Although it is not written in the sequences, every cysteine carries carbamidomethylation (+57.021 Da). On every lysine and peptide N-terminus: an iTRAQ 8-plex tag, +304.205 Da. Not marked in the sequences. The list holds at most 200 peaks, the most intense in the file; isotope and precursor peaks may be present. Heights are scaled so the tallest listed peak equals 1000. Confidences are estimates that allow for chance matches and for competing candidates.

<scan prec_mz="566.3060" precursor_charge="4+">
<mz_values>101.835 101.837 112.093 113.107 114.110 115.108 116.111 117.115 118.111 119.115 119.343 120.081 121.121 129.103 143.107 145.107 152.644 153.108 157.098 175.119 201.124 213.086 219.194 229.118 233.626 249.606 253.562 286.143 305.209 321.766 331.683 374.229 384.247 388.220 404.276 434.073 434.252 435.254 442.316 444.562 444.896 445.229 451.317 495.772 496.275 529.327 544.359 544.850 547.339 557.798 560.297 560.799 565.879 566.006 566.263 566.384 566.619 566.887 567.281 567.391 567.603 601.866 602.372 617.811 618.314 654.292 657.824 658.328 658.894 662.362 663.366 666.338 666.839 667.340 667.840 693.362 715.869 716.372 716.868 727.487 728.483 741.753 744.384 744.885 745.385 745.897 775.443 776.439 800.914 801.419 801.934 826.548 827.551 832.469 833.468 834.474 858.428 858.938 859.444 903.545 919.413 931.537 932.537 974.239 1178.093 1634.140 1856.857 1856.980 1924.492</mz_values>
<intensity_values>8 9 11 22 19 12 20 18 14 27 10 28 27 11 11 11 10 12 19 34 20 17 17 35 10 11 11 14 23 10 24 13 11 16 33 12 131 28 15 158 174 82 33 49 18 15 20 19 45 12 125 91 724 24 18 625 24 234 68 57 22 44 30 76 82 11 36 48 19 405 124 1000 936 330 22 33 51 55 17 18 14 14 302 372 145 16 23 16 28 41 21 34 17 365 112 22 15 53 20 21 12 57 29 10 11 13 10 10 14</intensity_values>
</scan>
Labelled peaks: 175.119 -> y1 +R | 495.772 -> y8 2+ | 560.297 -> y9 2+ +E | 617.811 -> y10 2+ +D | 666.338 -> y11 2+ +P | 444.562 -> y11 3+ | 715.869 -> y12 2+ +V | 744.384 -> y13 2+ +G | 800.914 -> y14 2+ +I | 858.428 -> y15 2+ +D | 434.252 -> b1 +E | 547.339 -> b2 +I | 662.362 -> b3 +D | 775.443 -> b4 +I | 832.469 -> b5 +G | 931.537 -> b6 +V | 657.824 -> y11-NH3 2+ | 529.327 -> b2-H2O | 903.545 -> a6 | 129.103 -> int(GV-CO) | 157.098 -> int(GV) | 201.124 -> int(ID-CO) | 213.086 -> int(PD) | 229.118 -> int(ID) | 305.209 -> cleaved tag | 113.107 -> tag reporter | 114.110 -> tag reporter | 115.108 -> tag reporter | 116.111 -> tag reporter | 117.115 -> tag reporter | 118.111 -> tag reporter | 119.115 -> tag reporter | 121.121 -> tag reporter | 435.254 -> b1 13C | 444.896 -> y11 3+ 13C | 445.229 -> y11 3+ 13C2 | 496.275 -> y8 2+ 13C | 560.799 -> y9 2+ 13C | 618.314 -> y10 2+ 13C | 658.328 -> y11-NH3 2+ 13C | 663.366 -> b3 13C | 666.839 -> y11 2+ 13C | 667.340 -> y11 2+ 13C2 | 667.840 -> y11 2+ 13C3 | 716.372 -> y12 2+ 13C | 716.868 -> y12 2+ 13C2 | 744.885 -> y13 2+ 13C | 745.385 -> y13 2+ 13C2 | 801.419 -> y14 2+ 13C | 833.468 -> b5 13C | 834.474 -> b5 13C2 | 932.537 -> b6 13C
ID: EIDIGVPDENGRLEVFR
Reliability: confident
Modifications: only the fixed ones
Formula: C92[13C]7H160N27[15N]O32
Error: -0.4 ppm
From protein: Cell division cycle protein 48 (hCdc48, B5Y3R0)
Residues: 363-379
Residues whose order the peaks leave open: N10-F16

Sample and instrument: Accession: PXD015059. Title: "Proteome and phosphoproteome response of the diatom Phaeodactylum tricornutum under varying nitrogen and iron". The material is from Phaeodactylum tricornutum. Digest: trypsin. Acquired on LTQ Orbitrap Velos.